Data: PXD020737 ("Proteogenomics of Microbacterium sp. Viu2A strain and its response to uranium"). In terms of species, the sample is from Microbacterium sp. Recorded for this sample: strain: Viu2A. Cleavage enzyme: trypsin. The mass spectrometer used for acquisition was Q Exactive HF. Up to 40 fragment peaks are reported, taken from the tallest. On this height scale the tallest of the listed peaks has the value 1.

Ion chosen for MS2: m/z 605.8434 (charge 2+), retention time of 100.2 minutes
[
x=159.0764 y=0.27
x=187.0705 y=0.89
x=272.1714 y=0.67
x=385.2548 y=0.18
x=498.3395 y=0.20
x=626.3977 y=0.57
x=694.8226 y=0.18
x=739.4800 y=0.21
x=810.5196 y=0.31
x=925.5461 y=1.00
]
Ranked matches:
- DAVDALQLLPR (almost certain)
Molecular formula: C53H91N15O17 | Calculated monoisotopic mass: 1209.6717 Da | Bond coverage: 8 of 10 | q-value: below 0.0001 | Order taken from the database: D1-A2, P10-R11
Explained peaks:
272.1714	y2
385.2548	y3
498.3395	y4
626.3977	y5
739.4800	y6
810.5196	y7
925.5461	y8
187.0705	b2
159.0764	a2